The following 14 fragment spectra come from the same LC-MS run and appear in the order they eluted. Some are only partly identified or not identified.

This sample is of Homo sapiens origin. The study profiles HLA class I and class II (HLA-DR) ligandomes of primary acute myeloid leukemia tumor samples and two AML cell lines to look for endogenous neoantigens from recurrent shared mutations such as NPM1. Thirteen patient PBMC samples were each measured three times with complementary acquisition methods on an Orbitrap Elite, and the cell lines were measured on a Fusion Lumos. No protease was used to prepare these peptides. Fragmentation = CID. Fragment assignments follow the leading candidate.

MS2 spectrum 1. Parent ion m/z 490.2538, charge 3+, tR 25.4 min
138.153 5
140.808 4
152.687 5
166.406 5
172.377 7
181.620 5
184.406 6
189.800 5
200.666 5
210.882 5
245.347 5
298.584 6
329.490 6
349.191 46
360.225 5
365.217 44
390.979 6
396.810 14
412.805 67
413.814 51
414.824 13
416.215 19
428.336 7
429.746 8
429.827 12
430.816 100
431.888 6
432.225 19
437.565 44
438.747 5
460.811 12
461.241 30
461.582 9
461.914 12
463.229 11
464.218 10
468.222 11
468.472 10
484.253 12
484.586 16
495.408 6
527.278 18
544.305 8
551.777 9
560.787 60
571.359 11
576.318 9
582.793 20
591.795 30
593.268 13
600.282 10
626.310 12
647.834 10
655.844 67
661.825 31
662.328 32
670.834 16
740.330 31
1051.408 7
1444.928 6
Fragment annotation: 349.191 = y3; 365.217 = b7++; 416.215 = b4; 429.746 = b8-H2O++; 437.565 = y11+++; 438.747 = b8++; 461.241 = y12+++; 463.229 = y8++; 464.218 = y4; 484.253 = p-H2O+++; 484.586 = p-NH3+++; 527.278 = y9++; 544.305 = b5; 551.777 = b10-H2O++; 560.787 = b10++; 582.793 = y10-H2O++; 591.795 = y10++; 593.268 = y5; 626.310 = b11++; 655.844 = y11++; 661.825 = b12++; 662.328 = b12++ isotope; 740.330 = y6
Rank 1: SAKEKGKFEDMAK (confident)
Bond coverage: 11 of 12

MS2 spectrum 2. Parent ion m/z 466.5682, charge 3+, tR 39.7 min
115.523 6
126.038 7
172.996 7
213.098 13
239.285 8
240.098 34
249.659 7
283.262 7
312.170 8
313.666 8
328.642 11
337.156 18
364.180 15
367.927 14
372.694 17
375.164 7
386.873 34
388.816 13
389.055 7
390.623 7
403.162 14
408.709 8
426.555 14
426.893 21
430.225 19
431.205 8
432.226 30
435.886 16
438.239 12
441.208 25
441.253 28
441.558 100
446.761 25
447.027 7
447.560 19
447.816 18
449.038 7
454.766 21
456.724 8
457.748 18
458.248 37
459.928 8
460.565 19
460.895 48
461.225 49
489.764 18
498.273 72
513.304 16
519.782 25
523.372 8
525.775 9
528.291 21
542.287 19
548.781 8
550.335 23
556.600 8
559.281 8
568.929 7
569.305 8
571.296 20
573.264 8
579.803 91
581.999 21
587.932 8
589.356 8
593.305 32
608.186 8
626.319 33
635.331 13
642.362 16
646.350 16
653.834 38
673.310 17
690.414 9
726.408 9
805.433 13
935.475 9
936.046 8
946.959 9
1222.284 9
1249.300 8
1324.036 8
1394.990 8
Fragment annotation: 213.098 = y2; 240.098 = b2; 313.666 = y6++; 328.642 = b5-NH3++; 337.156 = b5++; 375.164 = a3; 386.873 = y10+++; 403.162 = b3; 441.208 = y4; 441.253 = y8++; 460.565 = p-H2O+++; 460.895 = p-NH3+++; 489.764 = y9-NH3++; 498.273 = y9++; 519.782 = b9-H2O++; 569.305 = y5; 571.296 = y10-NH3++; 579.803 = y10++; 593.305 = b10++; 626.319 = y6; 673.310 = b5
Rank 1: [Gln->pyro-Glu]-QQYNRVGKVEHG (confident)
Bond coverage: 8 of 11
Protein: Talin-1 (TLN1, Q9Y490)
Protein's organism: Homo sapiens

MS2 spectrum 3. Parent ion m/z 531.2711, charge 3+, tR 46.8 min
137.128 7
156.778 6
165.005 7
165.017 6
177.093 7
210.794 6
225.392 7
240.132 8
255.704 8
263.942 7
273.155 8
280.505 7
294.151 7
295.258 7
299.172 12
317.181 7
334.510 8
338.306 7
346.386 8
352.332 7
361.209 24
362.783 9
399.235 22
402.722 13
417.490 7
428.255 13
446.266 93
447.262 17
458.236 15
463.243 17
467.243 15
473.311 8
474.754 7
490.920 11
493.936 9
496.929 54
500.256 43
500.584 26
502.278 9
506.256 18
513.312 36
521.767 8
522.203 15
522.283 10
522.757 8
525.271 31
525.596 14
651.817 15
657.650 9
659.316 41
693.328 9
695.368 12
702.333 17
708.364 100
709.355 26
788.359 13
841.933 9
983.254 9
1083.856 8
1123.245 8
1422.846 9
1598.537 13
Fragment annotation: 399.235 = b3; 402.722 = y7++; 458.236 = y8-H2O++; 467.243 = y8++; 522.757 = y9-H2O++; 525.271 = p-H2O+++; 525.596 = p-NH3+++; 651.817 = b10++; 659.316 = b5; 708.364 = b11++; 709.355 = y12-H2O++; 788.359 = b6
Rank 1: RELMEEKKEEITG (fairly confident)
Bond coverage: 5 of 12
Protein: Talin-1 (TLN1, Q9Y490)
Protein's organism: Homo sapiens

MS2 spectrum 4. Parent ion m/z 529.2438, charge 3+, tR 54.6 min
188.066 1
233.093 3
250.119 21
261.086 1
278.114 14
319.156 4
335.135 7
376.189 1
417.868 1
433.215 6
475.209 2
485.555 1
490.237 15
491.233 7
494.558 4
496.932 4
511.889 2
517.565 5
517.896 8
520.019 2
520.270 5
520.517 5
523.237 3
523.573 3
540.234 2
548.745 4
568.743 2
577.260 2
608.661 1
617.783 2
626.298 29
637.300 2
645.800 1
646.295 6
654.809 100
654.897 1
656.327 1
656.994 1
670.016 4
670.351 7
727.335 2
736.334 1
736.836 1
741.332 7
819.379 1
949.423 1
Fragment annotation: 250.119 = a2; 261.086 = b2-NH3; 278.114 = b2; 319.156 = y6++; 335.135 = b3; 417.868 = y12+++; 433.215 = y4; 475.209 = b9++; 490.237 = y5; 491.233 = y14+++; 523.237 = p-H2O+++; 523.573 = p-NH3+++; 540.234 = b10-NH3++; 548.745 = b10++; 568.743 = b11-NH3++; 577.260 = b11++; 617.783 = y12-NH3++; 626.298 = y12++; 637.300 = y6; 645.800 = y13-H2O++; 646.295 = y13-NH3++; 654.809 = y13++; 727.335 = b14++; 736.334 = y14++; 736.836 = y14++ isotope; 949.423 = b9
Rank 1: NYGPMKSGNFGGSRN (confident)
Bond coverage: 7 of 14
Protein: Heterogeneous nuclear ribonucleoproteins A2/B1 (HNRNPA2B1, P22626)
Protein's organism: Homo sapiens

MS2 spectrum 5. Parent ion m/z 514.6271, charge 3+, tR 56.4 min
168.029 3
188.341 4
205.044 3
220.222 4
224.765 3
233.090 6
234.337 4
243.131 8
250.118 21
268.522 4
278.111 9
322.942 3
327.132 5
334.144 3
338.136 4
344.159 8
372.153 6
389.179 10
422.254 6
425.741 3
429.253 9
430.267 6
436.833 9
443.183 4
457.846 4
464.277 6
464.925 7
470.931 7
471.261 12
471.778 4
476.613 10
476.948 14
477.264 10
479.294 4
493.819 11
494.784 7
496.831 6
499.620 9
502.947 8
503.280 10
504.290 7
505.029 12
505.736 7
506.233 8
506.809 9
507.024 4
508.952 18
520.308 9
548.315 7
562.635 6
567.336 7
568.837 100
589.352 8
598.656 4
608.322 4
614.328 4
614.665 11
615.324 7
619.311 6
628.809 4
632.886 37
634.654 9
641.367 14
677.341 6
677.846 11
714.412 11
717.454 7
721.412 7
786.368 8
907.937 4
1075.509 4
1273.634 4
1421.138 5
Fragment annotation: 243.131 = y2-H2O; 250.118 = a2; 278.111 = b2; 389.179 = b3-NH3; 422.254 = y11+++; 471.778 = y8++; 476.613 = y12+++; 476.948 = y12+++ isotope; 477.264 = b8++; 508.952 = p-NH3+++; 520.308 = y9++; 548.315 = int(PPPQK); 568.837 = y10++; 589.352 = y5; 632.886 = y11++; 641.367 = b11++; 714.412 = y12++; 717.454 = y6
Rank 1: NYKPPPQKSLKEL (confident)
Bond coverage: 8 of 12
Protein: Rho GDP-dissociation inhibitor 2 (ARHGDIB, P52566)
Protein's organism: Homo sapiens

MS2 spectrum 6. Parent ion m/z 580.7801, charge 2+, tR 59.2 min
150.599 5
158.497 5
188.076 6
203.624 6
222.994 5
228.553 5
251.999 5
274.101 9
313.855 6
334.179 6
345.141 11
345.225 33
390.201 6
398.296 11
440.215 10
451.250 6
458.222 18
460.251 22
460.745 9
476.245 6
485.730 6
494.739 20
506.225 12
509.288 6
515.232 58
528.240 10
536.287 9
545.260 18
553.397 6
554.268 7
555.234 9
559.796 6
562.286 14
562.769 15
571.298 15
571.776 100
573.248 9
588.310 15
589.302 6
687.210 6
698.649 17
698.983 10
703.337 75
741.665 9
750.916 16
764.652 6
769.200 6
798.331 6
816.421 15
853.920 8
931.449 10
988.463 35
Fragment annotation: 274.101 = int(TGD); 345.141 = b4; 345.225 = y3; 440.215 = b5-H2O; 458.222 = b5; 460.251 = y4; 485.730 = y9-H2O++; 494.739 = y9++; 506.225 = b10-H2O++; 515.232 = b10++; 545.260 = y10++; 555.234 = b6-H2O; 571.776 = p-H2O++; 573.248 = b6; 588.310 = y5; 703.337 = y6; 798.331 = b8-H2O; 816.421 = y7; 931.449 = y8; 988.463 = y9
Rank 1: ATGDLDQDGRI (confident)
Bond coverage: 9 of 10
Protein: Plastin-2 (LCP1, P13796)
Protein's organism: Homo sapiens

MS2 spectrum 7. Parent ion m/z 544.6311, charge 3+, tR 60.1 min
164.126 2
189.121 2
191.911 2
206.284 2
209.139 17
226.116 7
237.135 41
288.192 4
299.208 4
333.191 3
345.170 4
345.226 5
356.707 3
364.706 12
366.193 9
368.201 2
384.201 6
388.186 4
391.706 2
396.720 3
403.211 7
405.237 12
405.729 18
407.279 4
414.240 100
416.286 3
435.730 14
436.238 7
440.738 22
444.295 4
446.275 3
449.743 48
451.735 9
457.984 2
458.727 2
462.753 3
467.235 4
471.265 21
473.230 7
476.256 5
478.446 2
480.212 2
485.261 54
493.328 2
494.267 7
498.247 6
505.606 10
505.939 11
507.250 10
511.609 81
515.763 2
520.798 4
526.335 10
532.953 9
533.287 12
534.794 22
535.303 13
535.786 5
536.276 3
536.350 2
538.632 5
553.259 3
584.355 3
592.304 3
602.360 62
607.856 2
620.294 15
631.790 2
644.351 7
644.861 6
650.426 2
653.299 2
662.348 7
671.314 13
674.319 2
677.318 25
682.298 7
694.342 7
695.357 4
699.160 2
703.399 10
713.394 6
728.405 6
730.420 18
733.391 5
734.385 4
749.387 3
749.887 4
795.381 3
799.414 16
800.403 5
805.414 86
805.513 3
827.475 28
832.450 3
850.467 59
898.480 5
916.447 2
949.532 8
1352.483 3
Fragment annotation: 333.191 = int(FGK); 345.170 = b3; 345.226 = y3; 356.707 = y7-H2O++; 403.211 = b8++; 405.237 = y8-H2O++; 405.729 = y8-NH3++; 414.240 = y8++; 444.295 = y4; 451.735 = b9++; 473.230 = b5; 507.250 = b10-NH3++; 515.763 = b10++; 538.632 = p-H2O+++; 584.355 = y6-H2O; 592.304 = a6; 602.360 = y6; 620.294 = b6; 677.318 = b7; 713.394 = y7-NH3; 730.420 = y7; 749.387 = b15-NH3++; 749.887 = b15-NH3++ isotope; 805.414 = b8; 827.475 = y8
Rank 1: GMRGAFGKPQGTVARV (confident)
Bond coverage: 9 of 15

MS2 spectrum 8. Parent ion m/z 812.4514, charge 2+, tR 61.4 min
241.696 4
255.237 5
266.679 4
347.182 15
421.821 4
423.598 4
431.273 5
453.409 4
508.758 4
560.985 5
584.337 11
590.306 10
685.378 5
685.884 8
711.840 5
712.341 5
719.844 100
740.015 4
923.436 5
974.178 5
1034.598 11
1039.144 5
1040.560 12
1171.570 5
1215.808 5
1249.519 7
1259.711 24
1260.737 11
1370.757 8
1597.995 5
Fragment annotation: 347.182 = b3-H2O; 584.337 = y5; 590.306 = b5; 685.884 = y12-NH3++; 1034.598 = y9; 1040.560 = b9; 1259.711 = y11; 1370.757 = y12-NH3
Rank 1: HVQPQPQPKPQVQL (tentative)

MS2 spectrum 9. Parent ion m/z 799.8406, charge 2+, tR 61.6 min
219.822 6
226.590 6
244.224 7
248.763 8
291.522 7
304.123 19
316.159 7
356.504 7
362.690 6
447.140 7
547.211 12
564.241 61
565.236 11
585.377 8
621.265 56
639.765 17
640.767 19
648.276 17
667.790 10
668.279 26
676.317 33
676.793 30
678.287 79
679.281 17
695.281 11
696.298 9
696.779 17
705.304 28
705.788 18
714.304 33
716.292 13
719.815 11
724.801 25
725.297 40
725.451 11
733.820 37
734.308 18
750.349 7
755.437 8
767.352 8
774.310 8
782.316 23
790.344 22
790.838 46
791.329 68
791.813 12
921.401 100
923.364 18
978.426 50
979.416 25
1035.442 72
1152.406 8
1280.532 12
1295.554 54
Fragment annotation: 304.123 = y4; 547.211 = y6-NH3; 564.241 = y6; 621.265 = y7; 639.765 = b13-NH3++; 640.767 = y14++; 648.276 = b13++; 667.790 = b14-H2O++; 668.279 = b14-NH3++; 676.317 = b7; 676.793 = b14++; 678.287 = y8; 696.298 = b15-H2O++; 696.779 = b15-NH3++; 705.304 = b15++; 705.788 = y15-NH3++; 714.304 = y15++; 724.801 = b16-H2O++; 725.297 = b16-NH3++; 733.820 = b16++; 790.344 = b8; 790.838 = p-H2O++; 791.329 = p-NH3++; 921.401 = b9; 923.364 = y10; 978.426 = b10; 1035.442 = b11; 1280.532 = y14; 1295.554 = b13
Rank 1: GNFGGSRNMGGPYGGGN (confident)
Bond coverage: 11 of 16
Protein: Heterogeneous nuclear ribonucleoproteins A2/B1 (HNRNPA2B1, P22626)
Protein's organism: Homo sapiens

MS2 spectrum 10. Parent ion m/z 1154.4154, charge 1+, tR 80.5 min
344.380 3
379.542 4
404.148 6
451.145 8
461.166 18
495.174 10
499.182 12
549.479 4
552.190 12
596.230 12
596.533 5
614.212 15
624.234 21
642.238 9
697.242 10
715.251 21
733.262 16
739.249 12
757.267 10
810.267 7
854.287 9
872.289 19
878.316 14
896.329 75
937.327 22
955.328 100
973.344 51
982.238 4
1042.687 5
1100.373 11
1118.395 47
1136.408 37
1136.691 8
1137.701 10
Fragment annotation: 451.145 = int(GYDD); 461.166 = b4-H2O; 495.174 = y4-H2O; 499.182 = int(YGYD); 624.234 = b5-H2O; 642.238 = b5; 715.251 = y6-H2O; 733.262 = y6; 739.249 = b6-H2O; 757.267 = b6; 854.287 = b7-H2O; 872.289 = b7; 878.316 = y7-H2O; 896.329 = y7; 955.328 = b8-H2O; 973.344 = b8; 1136.408 = p-H2O
Rank 1: EEYGYDDTY (confident)
Bond coverage: 6 of 8
Protein: KH domain-containing, RNA-binding, signal transduction-associated protein 1 (KHDRBS1, Q07666)
Protein's organism: Homo sapiens

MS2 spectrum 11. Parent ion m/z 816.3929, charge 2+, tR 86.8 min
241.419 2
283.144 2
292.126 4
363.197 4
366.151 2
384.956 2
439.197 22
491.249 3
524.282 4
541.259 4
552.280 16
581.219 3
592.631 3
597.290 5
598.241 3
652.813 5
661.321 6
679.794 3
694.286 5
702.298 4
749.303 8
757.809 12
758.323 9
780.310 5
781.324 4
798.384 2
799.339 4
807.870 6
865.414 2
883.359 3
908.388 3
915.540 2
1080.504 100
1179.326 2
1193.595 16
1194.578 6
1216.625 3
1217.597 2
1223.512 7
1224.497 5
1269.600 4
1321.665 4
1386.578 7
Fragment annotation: 283.144 = a2; 292.126 = int(YQ); 363.197 = y3; 439.197 = b3; 491.249 = y4; 524.282 = a4; 552.280 = b4; 597.290 = y10++; 652.813 = y11-NH3++; 661.321 = y11++; 807.870 = p-NH3++; 1080.504 = y9; 1193.595 = y10; 1269.600 = b10; 1321.665 = y11
Rank 1: FYQLPSNQYQSTR (fairly confident)
Bond coverage: 5 of 12
Protein: Neutrophil collagenase (MMP8, P22894)
Protein's organism: Homo sapiens

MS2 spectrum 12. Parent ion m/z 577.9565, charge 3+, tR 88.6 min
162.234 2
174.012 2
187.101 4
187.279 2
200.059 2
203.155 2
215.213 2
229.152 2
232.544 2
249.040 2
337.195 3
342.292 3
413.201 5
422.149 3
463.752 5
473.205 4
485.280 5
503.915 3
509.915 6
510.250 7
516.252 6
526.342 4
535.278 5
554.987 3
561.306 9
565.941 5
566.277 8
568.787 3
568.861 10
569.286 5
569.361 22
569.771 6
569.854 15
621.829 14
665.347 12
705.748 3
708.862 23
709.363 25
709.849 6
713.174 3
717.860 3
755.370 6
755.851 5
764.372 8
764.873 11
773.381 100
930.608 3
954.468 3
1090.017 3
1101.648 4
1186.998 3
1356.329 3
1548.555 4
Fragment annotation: 229.152 = y2; 485.280 = y9++; 621.829 = y12++; 665.347 = y13++; 708.862 = y14++; 709.363 = y14++ isotope; 764.372 = y15-H2O++; 764.873 = y15-NH3++; 773.381 = y15++
Rank 1: SVESSSGEAFHVGKTPI (fairly confident)
Bond coverage: 6 of 16
Protein: Alpha-2-HS-glycoprotein (AHSG, P12763)
Protein's organism: Bos taurus

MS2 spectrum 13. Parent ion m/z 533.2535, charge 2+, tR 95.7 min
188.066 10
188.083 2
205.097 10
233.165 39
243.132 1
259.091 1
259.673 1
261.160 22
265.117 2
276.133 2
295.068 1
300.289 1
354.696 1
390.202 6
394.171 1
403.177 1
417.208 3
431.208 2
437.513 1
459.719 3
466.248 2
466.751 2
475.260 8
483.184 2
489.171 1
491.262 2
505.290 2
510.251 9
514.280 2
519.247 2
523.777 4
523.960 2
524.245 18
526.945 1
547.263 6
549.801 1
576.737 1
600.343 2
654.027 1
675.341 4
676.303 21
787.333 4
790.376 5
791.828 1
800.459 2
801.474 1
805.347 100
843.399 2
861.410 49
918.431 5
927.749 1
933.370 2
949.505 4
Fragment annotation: 205.097 = y1; 233.165 = a2; 243.132 = int(LE); 259.091 = int(EE); 261.160 = b2; 276.133 = y2; 390.202 = b3; 394.171 = y6-H2O++; 403.177 = y6++; 431.208 = b7++; 459.719 = y7++; 519.247 = b4; 524.245 = p-H2O++; 547.263 = y4; 675.341 = b5; 676.303 = y5; 787.333 = y6-H2O; 790.376 = b6; 805.347 = y6; 843.399 = b7-H2O; 861.410 = b7; 918.431 = y7
Rank 1: FLEERDAW (confident)
Bond coverage: 7 of 7
Protein: Pleckstrin (PLEK, P08567)
Protein's organism: Homo sapiens

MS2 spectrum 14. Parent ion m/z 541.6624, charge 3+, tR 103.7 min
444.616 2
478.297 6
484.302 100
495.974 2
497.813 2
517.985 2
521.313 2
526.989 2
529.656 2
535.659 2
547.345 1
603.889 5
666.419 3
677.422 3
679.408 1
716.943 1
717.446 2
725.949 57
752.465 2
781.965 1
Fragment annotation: 484.302 = y12+++; 497.813 = y8++; 517.985 = y13+++; 535.659 = p-H2O+++; 547.345 = y9++; 603.889 = y10++; 677.422 = y11++; 679.408 = b12-H2O++; 716.943 = y12-H2O++; 717.446 = y12-H2O++ isotope; 725.949 = y12++; 752.465 = b13++
Rank 1: ATPFLVVRHQLLKT (fairly confident)
Bond coverage: 7 of 13
Protein: Cytochrome c oxidase subunit 7C, mitochondrial (COX7C, P15954)
Protein's organism: Homo sapiens